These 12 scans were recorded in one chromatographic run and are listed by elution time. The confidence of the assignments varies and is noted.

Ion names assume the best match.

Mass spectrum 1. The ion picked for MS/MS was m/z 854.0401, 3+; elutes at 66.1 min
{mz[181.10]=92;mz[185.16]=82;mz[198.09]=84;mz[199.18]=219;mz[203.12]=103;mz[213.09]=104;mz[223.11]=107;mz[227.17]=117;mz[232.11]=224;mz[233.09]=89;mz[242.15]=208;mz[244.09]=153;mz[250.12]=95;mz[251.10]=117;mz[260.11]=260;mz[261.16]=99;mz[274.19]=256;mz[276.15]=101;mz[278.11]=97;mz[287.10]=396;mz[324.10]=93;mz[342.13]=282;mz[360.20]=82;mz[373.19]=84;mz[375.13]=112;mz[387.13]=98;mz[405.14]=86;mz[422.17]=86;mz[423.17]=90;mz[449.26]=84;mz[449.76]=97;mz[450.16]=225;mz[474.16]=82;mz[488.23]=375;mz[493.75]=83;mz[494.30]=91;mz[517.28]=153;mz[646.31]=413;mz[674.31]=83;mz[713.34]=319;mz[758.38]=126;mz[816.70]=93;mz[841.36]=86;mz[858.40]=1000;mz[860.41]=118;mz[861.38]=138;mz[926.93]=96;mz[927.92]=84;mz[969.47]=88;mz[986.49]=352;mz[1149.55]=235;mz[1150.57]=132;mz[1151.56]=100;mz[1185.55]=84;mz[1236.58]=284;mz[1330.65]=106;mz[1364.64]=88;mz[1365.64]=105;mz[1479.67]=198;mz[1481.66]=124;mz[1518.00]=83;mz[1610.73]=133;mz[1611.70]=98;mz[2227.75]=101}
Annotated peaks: 274.19 -> y2 +VR, 517.28 -> y4 +NE, 646.31 -> y5 +E, 858.40 -> y7 +PD, 986.49 -> y8 +K, 493.75 -> y8(2+), 1149.55 -> y9 +Y, 1236.58 -> y10 +S, 1364.64 -> y11 +Q, 1479.67 -> y12 +D, 287.10 -> b3 +N[Deamidated]GN, 450.16 -> b4 +Y, 841.36 -> y7-NH3, 969.47 -> y8-NH3, 674.31 -> y11-NH3(2+), 422.17 -> a4, 213.09 -> int(PD), 223.11 -> int(SY-CO), 232.11 -> int(C[Carbamidomethyl]V-CO), 233.09 -> int(SY-H2O), 242.15 -> int(LQ), 244.09 -> int(DQ), 250.12 -> int(NY-CO), 251.10 -> int(SY), 260.11 -> int(C[Carbamidomethyl]V), 278.11 -> int(NY), 324.10 -> int(YC[Carbamidomethyl]), 342.13 -> int(PDE), 373.19 -> int(C[Carbamidomethyl]VL), 375.13 -> int(QMD), 423.17 -> int(YC[Carbamidomethyl]V), 1365.64 -> y11 M+1
What it could be:
1) N[Deamidated]GNYC[Carbamidomethyl]VLQMDQSYKPDENEVR, 0.75
2) NGN[Deamidated]YC[Carbamidomethyl]VLQMDQSYKPDENEVR, 0.20
The site of the modification is ambiguous.

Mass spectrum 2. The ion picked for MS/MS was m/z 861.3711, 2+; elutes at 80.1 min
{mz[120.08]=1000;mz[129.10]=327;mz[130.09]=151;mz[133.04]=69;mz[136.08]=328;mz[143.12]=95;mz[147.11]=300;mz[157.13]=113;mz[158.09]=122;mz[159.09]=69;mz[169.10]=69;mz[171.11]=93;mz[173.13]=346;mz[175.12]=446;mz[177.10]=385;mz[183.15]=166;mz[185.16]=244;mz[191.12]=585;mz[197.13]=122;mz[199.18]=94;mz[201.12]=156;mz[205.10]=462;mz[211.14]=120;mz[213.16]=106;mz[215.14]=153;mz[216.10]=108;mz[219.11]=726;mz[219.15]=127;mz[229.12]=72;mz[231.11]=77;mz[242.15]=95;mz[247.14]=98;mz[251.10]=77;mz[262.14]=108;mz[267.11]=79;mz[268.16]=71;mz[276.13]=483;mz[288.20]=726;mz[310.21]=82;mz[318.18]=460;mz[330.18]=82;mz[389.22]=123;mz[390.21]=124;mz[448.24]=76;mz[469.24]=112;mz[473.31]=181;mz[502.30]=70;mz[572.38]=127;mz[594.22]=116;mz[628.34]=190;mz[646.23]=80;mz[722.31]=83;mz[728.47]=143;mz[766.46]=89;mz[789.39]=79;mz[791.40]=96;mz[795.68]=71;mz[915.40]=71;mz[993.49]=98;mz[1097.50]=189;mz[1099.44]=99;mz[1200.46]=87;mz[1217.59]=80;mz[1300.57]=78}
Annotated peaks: 147.11 -> y1 +K, 262.14 -> y2 +D, 448.24 -> y4 +SV, 722.31 -> y6 +HD[Cation:Na], 1099.44 -> y9 +FDD, 1200.46 -> y10 +T, 205.10 -> b2 +GF, 276.13 -> b3 +A, 129.10 -> y1-H2O, 130.09 -> y1-NH3, 177.10 -> a2, 318.18 -> int(AFV), 120.08 -> imm(F)
What it could be:
1) GFAFVTFDDHDSVDK plus a sodium ion in place of a proton (+21.982 Da), site not determined, 0.90

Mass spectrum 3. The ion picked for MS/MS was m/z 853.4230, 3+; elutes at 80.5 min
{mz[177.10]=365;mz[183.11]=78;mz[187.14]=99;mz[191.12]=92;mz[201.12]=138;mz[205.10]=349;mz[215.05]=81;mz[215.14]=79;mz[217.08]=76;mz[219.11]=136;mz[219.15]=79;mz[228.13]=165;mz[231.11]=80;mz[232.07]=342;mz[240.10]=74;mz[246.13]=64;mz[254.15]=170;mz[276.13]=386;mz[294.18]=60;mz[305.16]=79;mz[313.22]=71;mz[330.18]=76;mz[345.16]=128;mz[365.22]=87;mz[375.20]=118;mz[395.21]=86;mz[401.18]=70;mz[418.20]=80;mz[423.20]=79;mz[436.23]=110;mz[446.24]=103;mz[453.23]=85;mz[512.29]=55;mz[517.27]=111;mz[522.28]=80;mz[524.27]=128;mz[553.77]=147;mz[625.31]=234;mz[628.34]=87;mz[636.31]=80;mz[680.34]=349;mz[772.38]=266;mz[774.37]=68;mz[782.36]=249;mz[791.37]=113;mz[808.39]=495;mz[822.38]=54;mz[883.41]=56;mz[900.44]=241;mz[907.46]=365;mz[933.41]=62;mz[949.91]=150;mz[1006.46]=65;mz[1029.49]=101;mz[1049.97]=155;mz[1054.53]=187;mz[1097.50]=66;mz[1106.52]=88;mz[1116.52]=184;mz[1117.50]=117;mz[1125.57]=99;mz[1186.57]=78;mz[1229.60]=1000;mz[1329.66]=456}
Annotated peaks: 907.46 -> y17(2+), 436.23 -> b9(2+), 808.39 -> b17(2+), 791.37 -> y15-NH3(2+)
What it could be:
1) AATEALGEKSPDSATVSGYDIMKSK picked at isotope +2, 0.25
2) DTANWLEINPDTGAISTRAELDR, 0.10
The evidence is split between these peptides.

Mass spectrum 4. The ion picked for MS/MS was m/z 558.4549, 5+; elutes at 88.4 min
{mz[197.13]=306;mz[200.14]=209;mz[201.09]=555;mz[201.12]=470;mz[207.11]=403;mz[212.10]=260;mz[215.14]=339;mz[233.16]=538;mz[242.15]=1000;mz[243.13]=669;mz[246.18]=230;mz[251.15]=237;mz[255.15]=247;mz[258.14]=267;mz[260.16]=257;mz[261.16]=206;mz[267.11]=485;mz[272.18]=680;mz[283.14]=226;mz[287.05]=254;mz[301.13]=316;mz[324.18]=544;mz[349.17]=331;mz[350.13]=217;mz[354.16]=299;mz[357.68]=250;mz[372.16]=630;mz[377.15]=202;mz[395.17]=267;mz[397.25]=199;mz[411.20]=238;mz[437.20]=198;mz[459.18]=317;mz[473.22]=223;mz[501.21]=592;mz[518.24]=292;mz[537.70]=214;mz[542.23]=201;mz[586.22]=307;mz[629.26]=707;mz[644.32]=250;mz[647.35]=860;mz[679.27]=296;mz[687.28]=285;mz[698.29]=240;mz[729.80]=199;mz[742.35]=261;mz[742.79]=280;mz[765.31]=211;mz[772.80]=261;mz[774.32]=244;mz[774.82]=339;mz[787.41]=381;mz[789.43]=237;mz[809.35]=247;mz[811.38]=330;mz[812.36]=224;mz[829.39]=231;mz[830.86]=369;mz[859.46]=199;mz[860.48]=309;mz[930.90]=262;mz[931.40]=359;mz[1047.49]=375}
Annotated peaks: 246.18 -> y2 +VK, 787.41 -> y7, 774.32 -> y13(2+), 830.86 -> y14(2+) +I, 930.90 -> y16(2+) +AE, 372.16 -> b3 +AYH, 501.21 -> b4 +E, 629.26 -> b5 +Q, 742.35 -> b6 +L, 542.23 -> y9-H2O(2+), 765.31 -> y13-H2O(2+), 354.16 -> b3-H2O, 811.38 -> b7-H2O, 207.11 -> a2, 473.22 -> a4, 258.14 -> int(SVA), 283.14 -> int(PAN), 377.15 -> int(HEQ-H2O), 395.17 -> int(HEQ), 774.82 -> y13(2+) M+1, 931.40 -> y16(2+) M+1
What it could be:
1) AYHEQLSVAEITNAC[Carbamidomethyl]FEPANQMVK plus a potassium ion in place of a proton (+37.956 Da), site not determined, 0.40

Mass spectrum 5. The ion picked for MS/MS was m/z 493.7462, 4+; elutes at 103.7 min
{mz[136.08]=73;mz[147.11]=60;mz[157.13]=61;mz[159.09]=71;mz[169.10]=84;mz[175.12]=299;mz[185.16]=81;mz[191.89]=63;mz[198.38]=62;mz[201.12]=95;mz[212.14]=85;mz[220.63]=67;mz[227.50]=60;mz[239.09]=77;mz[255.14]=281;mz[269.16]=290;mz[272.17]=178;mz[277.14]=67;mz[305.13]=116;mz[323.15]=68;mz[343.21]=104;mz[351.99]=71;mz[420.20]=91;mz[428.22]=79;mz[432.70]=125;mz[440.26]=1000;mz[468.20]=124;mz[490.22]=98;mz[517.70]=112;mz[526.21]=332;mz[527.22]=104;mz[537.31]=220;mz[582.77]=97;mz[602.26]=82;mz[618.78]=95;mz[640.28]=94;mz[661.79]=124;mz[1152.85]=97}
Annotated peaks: 175.12 -> y1 +R, 272.17 -> y2 +P, 343.21 -> y3 +A, 440.26 -> y4 +P, 220.63 -> y4(2+), 537.31 -> y5 +P, 269.16 -> y5(2+), 526.21 -> b9(2+), 661.79 -> b12(2+) +LTG, 255.14 -> y2-NH3, 517.70 -> b9-NH3(2+), 169.10 -> int(PA)
What it could be:
1) DNHLLGTFDLTGIPPAPR and a potassium ion in place of a proton (+37.956 Da), position not fixed by the fragments, 0.40

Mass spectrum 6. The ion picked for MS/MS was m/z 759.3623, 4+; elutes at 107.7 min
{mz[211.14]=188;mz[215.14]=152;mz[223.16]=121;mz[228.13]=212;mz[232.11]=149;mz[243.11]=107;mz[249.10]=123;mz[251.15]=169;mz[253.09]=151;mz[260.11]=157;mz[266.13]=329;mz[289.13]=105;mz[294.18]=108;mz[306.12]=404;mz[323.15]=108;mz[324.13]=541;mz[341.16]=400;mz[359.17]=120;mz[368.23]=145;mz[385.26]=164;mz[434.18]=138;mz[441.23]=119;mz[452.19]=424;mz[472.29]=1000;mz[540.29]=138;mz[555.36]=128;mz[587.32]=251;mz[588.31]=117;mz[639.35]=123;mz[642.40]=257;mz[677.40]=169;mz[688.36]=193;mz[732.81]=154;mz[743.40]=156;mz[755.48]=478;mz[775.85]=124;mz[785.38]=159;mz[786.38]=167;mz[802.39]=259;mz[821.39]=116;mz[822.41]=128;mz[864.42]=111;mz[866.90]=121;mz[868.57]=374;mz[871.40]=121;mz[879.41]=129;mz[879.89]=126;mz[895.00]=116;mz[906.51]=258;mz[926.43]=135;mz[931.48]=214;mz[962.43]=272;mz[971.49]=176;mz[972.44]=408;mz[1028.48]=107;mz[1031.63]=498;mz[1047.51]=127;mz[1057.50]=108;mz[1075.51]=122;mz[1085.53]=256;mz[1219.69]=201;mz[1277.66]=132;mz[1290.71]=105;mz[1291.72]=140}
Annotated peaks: 385.26 -> y3 +PLR, 472.29 -> y4 +S, 587.32 -> y5 +D, 688.36 -> y6 +T, 802.39 -> y7 +N, 962.43 -> y8 +C[Carbamidomethyl], 1075.51 -> y9 +L, 324.13 -> b3 +ADH, 452.19 -> b4 +Q, 732.81 -> b13(2+), 368.23 -> y3-NH3, 228.13 -> y4-NH3(2+), 785.38 -> y7-NH3, 1057.50 -> y9-H2O, 306.12 -> b3-H2O, 434.18 -> b4-H2O, 879.89 -> b16-NH3(2+), 1028.48 -> b19-NH3(2+)
What it could be:
1) ADHQPLTEASYVNLPTIALC[Carbamidomethyl]NTDSPLR + a calcium ion in place of two protons (+37.947 Da) (site open), 0.40

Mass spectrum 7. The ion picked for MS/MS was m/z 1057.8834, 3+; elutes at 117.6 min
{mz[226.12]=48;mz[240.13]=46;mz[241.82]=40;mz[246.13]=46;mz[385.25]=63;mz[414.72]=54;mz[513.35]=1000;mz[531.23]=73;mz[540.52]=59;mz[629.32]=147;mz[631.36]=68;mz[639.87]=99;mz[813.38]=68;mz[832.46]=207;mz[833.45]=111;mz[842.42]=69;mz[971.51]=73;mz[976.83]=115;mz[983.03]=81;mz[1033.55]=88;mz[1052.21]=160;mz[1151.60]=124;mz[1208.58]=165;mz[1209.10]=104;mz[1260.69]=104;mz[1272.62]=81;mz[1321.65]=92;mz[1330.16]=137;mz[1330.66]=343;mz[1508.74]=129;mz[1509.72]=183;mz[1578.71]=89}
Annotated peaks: 385.25 -> y3 +PLR, 513.35 -> y4 +K, 832.46 -> y14(2+), 1260.69 -> y22(2+), 1508.74 -> b15, 1272.62 -> b24(2+), 1330.16 -> b25(2+) +D, 1321.65 -> b25-NH3(2+), 1052.21 -> prec-NH3(3+), 1330.66 -> b25(2+) M+1
What it could be:
1) KDGNASGTTLLEALDC[Carbamidomethyl]ILPPTRPTDKPLR + a sodium ion in place of a proton (+21.982 Da) (site open), 0.40

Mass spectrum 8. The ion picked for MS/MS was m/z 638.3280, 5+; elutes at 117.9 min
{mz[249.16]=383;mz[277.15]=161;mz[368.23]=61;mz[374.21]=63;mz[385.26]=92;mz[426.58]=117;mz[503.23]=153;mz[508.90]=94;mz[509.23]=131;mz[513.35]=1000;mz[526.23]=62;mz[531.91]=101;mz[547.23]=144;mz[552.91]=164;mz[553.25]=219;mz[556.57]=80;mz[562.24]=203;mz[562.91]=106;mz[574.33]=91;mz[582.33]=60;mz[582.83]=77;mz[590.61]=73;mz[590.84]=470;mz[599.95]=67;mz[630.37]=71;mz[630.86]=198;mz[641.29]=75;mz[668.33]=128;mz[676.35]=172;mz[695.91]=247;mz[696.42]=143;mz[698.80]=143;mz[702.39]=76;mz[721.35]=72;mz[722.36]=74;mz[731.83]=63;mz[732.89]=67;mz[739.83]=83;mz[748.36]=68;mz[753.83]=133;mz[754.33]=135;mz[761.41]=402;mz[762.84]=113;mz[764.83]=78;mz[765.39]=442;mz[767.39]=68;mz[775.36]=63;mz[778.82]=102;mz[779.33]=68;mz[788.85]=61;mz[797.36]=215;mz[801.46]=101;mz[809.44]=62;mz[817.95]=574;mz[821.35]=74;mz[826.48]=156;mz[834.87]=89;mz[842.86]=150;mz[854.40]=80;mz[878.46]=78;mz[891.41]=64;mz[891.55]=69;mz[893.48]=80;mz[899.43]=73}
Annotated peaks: 385.26 -> y3 +PLR, 513.35 -> y4 +K, 826.48 -> y7 +PTD, 590.84 -> y10(2+) +PTR, 426.58 -> y11(3+) +P, 695.91 -> y12(2+) +L, 762.84 -> b15(2+), 842.86 -> b16(2+) +C[Carbamidomethyl], 368.23 -> y3-NH3, 809.44 -> y7-NH3, 582.33 -> y10-NH3(2+), 630.37 -> y11-H2O(2+), 630.86 -> y11-NH3(2+), 754.33 -> b15-NH3(2+), 668.33 -> int(PTRPTD), 582.83 -> y10-NH3(2+) M+1
What it could be:
1) KDGNASGTTLLEALDC[Carbamidomethyl]ILPPTRPTDKPLR + a calcium ion in place of two protons (+37.947 Da) (site open), 0.40

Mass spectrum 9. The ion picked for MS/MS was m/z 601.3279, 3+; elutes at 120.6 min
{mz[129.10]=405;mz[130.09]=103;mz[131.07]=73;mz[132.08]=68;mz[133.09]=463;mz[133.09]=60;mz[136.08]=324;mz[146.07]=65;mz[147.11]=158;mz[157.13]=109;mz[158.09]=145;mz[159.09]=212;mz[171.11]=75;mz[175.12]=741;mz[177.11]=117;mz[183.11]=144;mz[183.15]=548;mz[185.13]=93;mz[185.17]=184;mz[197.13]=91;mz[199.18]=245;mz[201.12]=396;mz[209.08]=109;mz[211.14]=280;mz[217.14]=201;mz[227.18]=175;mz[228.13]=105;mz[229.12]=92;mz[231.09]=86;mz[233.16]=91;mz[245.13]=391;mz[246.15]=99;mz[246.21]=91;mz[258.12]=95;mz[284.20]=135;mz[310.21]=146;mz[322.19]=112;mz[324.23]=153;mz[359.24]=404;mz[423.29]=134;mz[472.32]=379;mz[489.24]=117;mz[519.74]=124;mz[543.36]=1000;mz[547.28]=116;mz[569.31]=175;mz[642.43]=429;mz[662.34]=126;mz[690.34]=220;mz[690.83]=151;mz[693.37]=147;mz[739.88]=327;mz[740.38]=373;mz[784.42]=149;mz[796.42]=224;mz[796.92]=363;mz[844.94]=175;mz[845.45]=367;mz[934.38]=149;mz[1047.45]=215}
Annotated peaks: 175.12 -> y1 +R, 246.15 -> y2 +A, 359.24 -> y3 +I, 472.32 -> y4 +I, 543.36 -> y5 +A, 642.43 -> y6 +V, 690.34 -> y12(2+), 739.88 -> y13(2+) +V, 796.42 -> y14(2+) +I, 844.94 -> y15(2+) +P, 211.14 -> b2 +LP, 324.23 -> b3 +I, 423.29 -> b4 +V, 1047.45 -> b9, 158.09 -> y1-NH3, 183.15 -> a2, 157.13 -> int(AI-CO), 171.11 -> int(VA), 185.13 -> int(AI), 199.18 -> int(II-CO), 227.18 -> int(II), 284.20 -> int(LVA), 310.21 -> int(PIV), 740.38 -> y13(2+) M+1, 796.92 -> y14(2+) M+1
What it could be:
1) LPIVNEDDELVAIIAR with a sodium ion in place of a proton (+21.982 Da); the site is not settled, 0.90

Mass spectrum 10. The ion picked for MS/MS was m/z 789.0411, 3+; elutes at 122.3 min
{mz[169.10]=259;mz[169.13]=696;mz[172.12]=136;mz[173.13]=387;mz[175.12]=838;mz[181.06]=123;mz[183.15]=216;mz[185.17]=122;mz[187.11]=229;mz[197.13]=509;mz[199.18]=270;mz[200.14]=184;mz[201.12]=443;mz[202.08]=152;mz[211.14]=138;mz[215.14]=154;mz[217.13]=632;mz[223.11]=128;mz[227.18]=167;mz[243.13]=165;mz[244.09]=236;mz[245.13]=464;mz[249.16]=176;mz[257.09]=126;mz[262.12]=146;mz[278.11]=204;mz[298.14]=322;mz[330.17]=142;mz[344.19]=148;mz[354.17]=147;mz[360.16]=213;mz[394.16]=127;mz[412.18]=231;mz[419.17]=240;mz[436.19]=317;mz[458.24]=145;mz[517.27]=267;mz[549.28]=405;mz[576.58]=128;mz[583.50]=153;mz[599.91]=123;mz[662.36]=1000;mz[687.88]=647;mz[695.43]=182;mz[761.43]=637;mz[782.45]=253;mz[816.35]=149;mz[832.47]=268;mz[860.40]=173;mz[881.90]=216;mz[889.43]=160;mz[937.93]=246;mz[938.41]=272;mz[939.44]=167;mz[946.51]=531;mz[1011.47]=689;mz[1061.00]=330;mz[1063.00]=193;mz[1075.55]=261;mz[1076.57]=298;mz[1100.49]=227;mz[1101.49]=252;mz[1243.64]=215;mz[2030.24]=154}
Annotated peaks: 175.12 -> y1 +R, 436.19 -> y3 +C[Carbamidomethyl]T, 549.28 -> y4 +L, 662.36 -> y5 +L, 761.43 -> y6 +V, 832.47 -> y7 +A, 946.51 -> y8 +N, 937.93 -> y16(2+), 1011.47 -> y17(2+) +F, 1061.00 -> y18(2+) +V, 245.13 -> b2 +FP, 344.19 -> b3 +V, 1100.49 -> b9, 419.17 -> y3-NH3, 217.13 -> a2, 1101.49 -> b9 M+1
What it could be:
1) FPVFNMSYNPAENAVLLC[Carbamidomethyl]TR + a sodium ion in place of a proton (+21.982 Da) (site open), 0.90

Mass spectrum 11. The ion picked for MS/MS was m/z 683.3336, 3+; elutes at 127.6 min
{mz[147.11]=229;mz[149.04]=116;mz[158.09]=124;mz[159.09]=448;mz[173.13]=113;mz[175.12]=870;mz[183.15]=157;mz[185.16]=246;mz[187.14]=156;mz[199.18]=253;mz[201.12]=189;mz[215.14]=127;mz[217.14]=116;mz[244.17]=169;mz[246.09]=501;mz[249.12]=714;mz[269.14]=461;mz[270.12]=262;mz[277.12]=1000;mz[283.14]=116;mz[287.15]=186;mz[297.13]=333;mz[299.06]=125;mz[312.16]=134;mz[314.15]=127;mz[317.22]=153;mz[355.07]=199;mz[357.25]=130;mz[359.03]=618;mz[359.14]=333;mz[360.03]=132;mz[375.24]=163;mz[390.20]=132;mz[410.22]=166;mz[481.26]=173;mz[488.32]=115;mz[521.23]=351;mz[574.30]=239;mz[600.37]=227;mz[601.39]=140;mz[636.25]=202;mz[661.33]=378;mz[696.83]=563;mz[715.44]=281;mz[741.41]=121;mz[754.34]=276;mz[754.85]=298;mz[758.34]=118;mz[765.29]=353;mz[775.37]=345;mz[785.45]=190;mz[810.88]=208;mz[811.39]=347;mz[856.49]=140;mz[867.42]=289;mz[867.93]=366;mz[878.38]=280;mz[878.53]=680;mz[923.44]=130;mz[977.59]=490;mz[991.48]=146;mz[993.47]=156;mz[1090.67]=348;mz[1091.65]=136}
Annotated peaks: 175.12 -> y1 +R, 574.30 -> y5, 661.33 -> y6 +S, 775.37 -> y7 +N, 993.47 -> y9 +AF, 754.34 -> y13(2+), 810.88 -> y14(2+) +I, 867.42 -> y15(2+) +L, 158.09 -> y1-NH3, 758.34 -> y7-NH3, 297.13 -> b2-H2O, 410.22 -> b3-H2O, 287.15 -> a2, 159.09 -> imm(W), 754.85 -> y13(2+) M+1, 811.39 -> y14(2+) M+1, 867.93 -> y15(2+) M+1
What it could be:
1) QWLIDTLYAFNSGNVER + a sodium ion in place of a proton (+21.982 Da) (site open), 0.90

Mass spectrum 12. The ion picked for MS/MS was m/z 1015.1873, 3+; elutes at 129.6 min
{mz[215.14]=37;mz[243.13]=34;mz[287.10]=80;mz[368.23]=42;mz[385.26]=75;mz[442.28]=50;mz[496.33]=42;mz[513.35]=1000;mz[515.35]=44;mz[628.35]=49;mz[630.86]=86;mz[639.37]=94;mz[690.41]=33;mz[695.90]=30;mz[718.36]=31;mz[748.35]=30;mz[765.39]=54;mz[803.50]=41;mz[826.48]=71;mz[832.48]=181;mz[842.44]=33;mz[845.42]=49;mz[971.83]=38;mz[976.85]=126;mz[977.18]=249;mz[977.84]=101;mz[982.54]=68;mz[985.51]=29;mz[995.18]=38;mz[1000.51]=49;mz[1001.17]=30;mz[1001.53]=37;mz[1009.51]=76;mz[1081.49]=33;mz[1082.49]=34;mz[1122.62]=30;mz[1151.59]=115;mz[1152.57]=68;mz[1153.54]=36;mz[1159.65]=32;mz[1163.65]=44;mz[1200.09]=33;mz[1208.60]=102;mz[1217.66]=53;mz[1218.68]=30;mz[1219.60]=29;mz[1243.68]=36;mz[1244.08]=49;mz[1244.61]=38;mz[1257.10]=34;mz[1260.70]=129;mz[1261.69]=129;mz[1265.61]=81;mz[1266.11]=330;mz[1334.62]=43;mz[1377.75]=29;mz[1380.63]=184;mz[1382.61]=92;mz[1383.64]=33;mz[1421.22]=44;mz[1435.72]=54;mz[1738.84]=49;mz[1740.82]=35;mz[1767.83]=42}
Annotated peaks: 385.26 -> y3 +PLR, 513.35 -> y4 +K, 826.48 -> y7 +PTD, 639.37 -> y11(2+), 832.48 -> y14(2+) +C[Carbamidomethyl]IL, 1159.65 -> y20(2+), 1260.70 -> y22(2+) +TT, 1081.49 -> b11, 1265.61 -> b13 +AL, 1380.63 -> b14 +D, 1208.60 -> b23(2+), 1266.11 -> b24(2+) +D, 368.23 -> y3-NH3, 496.33 -> y4-NH3, 1163.65 -> y10-NH3, 630.86 -> y11-NH3(2+), 1200.09 -> b23-NH3(2+), 1257.10 -> b24-H2O(2+), 1009.51 -> prec-NH3(3+), 215.14 -> int(TL)
What it could be:
1) DGNASGTTLLEALDC[Carbamidomethyl]ILPPTRPTDKPLR plus a sodium ion in place of a proton (+21.982 Da), site not determined, 0.40

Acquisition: The origin of the sample is Homo sapiens. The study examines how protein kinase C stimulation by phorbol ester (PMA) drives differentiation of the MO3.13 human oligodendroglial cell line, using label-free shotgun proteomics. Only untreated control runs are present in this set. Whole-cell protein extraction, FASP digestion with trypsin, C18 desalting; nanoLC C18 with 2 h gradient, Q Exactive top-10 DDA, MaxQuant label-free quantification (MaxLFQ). The digesting enzyme was trypsin. Tandem mass spectra were obtained on Q Exactive by means of HCD fragmentation.